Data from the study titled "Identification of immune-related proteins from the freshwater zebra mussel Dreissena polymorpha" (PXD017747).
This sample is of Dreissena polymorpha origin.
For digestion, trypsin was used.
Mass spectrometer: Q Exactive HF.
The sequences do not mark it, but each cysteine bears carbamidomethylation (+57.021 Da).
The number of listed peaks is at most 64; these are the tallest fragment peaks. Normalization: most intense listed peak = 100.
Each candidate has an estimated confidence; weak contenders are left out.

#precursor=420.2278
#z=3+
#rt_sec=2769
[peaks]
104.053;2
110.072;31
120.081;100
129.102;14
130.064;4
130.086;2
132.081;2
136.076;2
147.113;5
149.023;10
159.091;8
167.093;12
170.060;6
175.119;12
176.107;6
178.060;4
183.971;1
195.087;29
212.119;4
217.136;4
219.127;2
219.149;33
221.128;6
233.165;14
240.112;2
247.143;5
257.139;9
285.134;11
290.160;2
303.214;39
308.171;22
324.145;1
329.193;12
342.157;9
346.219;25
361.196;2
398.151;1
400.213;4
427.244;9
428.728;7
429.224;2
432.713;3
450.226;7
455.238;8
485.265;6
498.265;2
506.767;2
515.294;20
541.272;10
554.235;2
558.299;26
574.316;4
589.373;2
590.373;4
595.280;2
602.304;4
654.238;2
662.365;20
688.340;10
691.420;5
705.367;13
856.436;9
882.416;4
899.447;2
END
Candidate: VFIGHFPDK[Carbamyl]R - 90%
PTMs: carbamylation on K9
Elemental formula: C59H87N17O14
Error: -0.2 ppm
Backbone bonds with an ion: 6 of 9
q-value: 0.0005
Taxon: Dreissena polymorpha
Neutral mass: 1257.662 Da
Residues the ladder does not order: V1-F2, G4-H5, P7-D8
Peak annotations: imm(H) 110.072, imm(F) 120.081, internal GH-CO 167.093, y1 175.119, internal GH 195.087, a2 219.149, b2 247.143, internal HF-CO 257.139, internal HF 285.134, internal IGH 308.171, y2-NH3 329.193, internal GHF 342.157, y2 346.219, y7^2 450.226, internal FIGH 455.238, y8^2 506.767, y4-NH3 541.272, y4 558.299, y5-NH3 688.340, y5 705.367, y7-NH3 882.416, y7 899.447